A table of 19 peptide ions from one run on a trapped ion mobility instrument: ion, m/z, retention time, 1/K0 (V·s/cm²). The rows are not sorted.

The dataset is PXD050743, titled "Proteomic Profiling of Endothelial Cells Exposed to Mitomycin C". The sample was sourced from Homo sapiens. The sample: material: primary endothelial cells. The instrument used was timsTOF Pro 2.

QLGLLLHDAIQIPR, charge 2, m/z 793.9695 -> 1/K0 1.149, RT 49.2 min
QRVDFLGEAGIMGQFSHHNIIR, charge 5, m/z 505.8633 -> 1/K0 0.824, RT 44.8 min
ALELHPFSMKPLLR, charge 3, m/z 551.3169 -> 1/K0 0.897, RT 43.1 min
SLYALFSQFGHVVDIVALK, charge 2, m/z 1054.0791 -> 1/K0 1.365, RT 63.1 min
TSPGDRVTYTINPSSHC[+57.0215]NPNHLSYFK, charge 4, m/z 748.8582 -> 1/K0 0.936, RT 24.7 min
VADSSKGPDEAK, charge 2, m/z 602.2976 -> 1/K0 0.918, RT 5.6 min
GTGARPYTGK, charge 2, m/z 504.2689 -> 1/K0 0.897, RT 5.9 min
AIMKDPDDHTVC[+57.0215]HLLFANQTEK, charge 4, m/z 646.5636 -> 1/K0 0.917, RT 30.5 min
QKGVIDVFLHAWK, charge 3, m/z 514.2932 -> 1/K0 0.842, RT 47.7 min
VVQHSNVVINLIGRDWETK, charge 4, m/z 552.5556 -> 1/K0 0.879, RT 40.8 min
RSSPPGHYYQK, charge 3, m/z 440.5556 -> 1/K0 0.818, RT 6.2 min
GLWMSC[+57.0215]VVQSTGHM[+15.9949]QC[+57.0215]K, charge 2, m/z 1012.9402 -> 1/K0 1.282, RT 30.0 min
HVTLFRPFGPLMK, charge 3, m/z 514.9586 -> 1/K0 0.856, RT 40.6 min
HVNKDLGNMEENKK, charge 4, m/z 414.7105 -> 1/K0 0.755, RT 6.7 min
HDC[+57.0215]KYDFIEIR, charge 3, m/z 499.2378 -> 1/K0 0.794, RT 25.4 min
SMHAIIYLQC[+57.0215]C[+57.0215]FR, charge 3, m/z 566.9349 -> 1/K0 0.814, RT 38.9 min
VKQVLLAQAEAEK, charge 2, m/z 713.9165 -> 1/K0 1.026, RT 16.3 min
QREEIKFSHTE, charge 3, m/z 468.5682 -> 1/K0 0.763, RT 9.2 min
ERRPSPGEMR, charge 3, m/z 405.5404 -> 1/K0 0.758, RT 6.4 min